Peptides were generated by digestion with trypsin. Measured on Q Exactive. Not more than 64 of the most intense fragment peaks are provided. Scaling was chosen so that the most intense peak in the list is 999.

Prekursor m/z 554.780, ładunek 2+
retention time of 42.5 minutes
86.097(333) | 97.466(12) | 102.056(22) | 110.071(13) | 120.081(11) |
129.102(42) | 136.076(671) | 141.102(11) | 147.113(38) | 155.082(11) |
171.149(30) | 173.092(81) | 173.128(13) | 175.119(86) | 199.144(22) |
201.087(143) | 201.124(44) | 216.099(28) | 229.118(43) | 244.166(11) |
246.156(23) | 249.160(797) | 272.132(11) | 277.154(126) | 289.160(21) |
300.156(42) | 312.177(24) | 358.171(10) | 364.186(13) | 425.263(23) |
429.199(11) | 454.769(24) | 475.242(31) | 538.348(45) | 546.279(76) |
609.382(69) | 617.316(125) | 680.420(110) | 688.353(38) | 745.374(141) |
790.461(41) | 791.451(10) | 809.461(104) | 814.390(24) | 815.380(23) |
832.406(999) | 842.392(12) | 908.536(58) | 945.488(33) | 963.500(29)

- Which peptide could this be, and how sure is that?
  YISGAAAWNR, secure, 99%

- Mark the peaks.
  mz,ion
86.097,immonium L/I
136.076,immonium Y
173.128,int(IS-CO)
175.119,y1
201.124,int(IS)
216.099,int(SGA)
249.160,a2
272.132,y2-NH3
277.154,b2
289.160,y2
364.186,b3
475.242,y3
546.279,y4
617.316,y5
688.353,y6
745.374,y7
814.390,y8-H2O
815.380,y8-NH3
832.406,y8
945.488,y9

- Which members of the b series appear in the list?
  b2 and b3.